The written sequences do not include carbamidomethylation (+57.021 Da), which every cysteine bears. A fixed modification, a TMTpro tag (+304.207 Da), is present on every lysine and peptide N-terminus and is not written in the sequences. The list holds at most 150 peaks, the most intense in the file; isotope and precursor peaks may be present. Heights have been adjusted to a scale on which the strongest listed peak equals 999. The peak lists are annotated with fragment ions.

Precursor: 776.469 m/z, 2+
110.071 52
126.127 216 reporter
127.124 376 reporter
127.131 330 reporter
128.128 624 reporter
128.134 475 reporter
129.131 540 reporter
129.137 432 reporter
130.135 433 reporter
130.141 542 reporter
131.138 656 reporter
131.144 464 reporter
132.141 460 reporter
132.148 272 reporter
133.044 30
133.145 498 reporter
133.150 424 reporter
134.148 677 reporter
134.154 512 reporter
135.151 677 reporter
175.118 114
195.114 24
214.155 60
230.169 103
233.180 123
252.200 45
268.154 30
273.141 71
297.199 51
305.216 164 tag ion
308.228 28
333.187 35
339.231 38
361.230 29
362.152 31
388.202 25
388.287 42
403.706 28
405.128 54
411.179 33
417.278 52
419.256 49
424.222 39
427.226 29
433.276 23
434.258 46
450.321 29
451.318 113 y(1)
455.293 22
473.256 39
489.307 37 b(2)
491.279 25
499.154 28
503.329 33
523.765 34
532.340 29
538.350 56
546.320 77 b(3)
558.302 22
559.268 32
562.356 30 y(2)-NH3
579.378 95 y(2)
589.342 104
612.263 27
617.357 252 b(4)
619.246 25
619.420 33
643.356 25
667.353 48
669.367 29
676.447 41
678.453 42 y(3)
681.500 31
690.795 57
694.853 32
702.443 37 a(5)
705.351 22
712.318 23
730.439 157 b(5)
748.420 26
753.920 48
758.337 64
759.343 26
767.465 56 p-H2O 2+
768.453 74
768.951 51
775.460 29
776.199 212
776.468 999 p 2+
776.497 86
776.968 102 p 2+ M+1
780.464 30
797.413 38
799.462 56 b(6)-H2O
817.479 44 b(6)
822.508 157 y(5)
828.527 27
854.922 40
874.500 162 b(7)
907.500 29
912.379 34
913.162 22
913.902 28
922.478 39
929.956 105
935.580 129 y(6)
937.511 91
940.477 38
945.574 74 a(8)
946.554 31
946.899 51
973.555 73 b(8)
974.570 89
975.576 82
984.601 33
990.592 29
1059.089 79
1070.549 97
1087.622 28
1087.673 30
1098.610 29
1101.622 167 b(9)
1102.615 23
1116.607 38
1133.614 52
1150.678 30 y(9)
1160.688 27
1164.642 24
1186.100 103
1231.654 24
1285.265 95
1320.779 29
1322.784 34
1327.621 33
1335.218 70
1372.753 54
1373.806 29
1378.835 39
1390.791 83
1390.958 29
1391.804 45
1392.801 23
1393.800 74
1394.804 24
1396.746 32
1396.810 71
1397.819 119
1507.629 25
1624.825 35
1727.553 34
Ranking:
1. PSGAISGVQK | 0.99
Molecular formula: C56[13C]14H120N14[15N]4O20
Theoretical neutral mass: 1550.9277 Da
Explained intensity: 70%
Bonds covered: 9 of 9
Protein: Serine/threonine-protein kinase TBK1 (TBK1, Q9UHD2)
Observed mass: 1550.923 Da
Stretches of unproven order: none

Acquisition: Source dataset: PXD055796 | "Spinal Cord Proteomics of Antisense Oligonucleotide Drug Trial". The specimen is from Homo sapiens. Sample details: run type: fraction series; material: spinal cord tissue; extract: high-pH reversed-phase peptide fraction; fraction: 06. The digesting enzyme was trypsin. MS2 spectra: HCD, acquired on Orbitrap Astral.